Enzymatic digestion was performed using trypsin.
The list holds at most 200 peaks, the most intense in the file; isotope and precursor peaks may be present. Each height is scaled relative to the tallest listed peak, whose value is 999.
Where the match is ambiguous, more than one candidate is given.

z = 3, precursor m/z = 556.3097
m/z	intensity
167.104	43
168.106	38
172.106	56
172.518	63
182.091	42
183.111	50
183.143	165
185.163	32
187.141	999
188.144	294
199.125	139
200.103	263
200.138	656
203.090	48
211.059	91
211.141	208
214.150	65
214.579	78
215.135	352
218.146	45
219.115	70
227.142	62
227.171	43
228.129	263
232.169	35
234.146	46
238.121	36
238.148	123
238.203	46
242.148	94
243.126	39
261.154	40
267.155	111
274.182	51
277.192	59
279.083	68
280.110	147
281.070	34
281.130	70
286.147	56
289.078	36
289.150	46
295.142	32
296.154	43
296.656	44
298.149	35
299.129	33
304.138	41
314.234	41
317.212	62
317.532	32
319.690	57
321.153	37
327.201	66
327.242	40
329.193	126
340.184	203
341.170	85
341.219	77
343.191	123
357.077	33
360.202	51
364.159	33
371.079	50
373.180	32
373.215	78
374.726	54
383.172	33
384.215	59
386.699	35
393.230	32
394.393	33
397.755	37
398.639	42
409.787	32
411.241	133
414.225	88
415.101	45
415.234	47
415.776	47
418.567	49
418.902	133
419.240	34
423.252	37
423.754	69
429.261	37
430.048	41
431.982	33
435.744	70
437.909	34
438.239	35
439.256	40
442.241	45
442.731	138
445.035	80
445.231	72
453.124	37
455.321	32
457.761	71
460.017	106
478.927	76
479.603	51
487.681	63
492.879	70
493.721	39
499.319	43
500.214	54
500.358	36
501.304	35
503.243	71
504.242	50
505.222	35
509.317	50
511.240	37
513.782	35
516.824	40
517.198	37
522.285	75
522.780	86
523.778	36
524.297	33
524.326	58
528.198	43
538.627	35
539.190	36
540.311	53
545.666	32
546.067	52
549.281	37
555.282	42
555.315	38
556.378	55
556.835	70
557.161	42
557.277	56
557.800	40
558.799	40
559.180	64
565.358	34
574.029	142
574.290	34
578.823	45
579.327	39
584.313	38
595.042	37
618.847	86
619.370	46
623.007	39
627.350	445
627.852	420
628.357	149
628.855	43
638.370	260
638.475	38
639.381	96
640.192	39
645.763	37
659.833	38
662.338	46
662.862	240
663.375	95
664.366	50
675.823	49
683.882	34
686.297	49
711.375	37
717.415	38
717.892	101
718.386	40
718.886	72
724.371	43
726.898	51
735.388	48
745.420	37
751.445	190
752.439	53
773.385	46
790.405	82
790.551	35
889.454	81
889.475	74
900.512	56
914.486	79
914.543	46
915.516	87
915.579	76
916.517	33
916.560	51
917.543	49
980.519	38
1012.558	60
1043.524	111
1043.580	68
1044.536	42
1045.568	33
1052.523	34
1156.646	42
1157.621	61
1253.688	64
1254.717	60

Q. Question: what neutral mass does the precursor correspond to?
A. With 1.00728 as the proton mass, (m/z − 1.00728) × 3 = 1665.907 Da.

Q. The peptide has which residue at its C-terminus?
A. Arginine, i.e. R.

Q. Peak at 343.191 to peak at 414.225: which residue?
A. The match is alanine (A): gap 71.034, residue mass 71.037.

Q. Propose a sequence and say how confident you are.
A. {"TLQAPLEYINLHVR": "almost certain, 99%"}

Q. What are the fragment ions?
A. a2 at 187.141 | a2 isotope at 188.144 | b2 at 215.135 | y2 at 274.182 | y5²⁺ at 319.690 | internal PLE at 340.184 | internal INL at 341.219 | b3 at 343.191 | y3-H2O at 393.230 | y3 at 411.241 | b4 at 414.225 | b4 isotope at 415.234 | y11³⁺ at 442.241 | y7²⁺ at 457.761 | internal PLEY at 503.243 | internal PLEY isotope at 504.242 | y8-NH3²⁺ at 513.782 | y8²⁺ at 522.285 | y8²⁺ isotope at 522.780 | y4 at 524.326 | y9²⁺ at 578.823 | y9²⁺ isotope at 579.327 | y10-NH3²⁺ at 618.847 | y10²⁺ at 627.350 | y10²⁺ isotope at 627.852 | y10²⁺ 2nd isotope at 628.357 | y10²⁺ 3rd isotope at 628.855 | y5 at 638.370 | y5 isotope at 639.381 | y11²⁺ at 662.862 | y11²⁺ isotope at 663.375 | y12-H2O²⁺ at 717.892 | y12-H2O²⁺ isotope at 718.386 | y12²⁺ at 726.898 | b7-H2O at 735.388 | y6 at 751.445 | y6 isotope at 752.439 | y7 at 914.486 | b9-NH3 at 1012.558 | y8 at 1043.580 | y9 at 1156.646 | y10 at 1253.688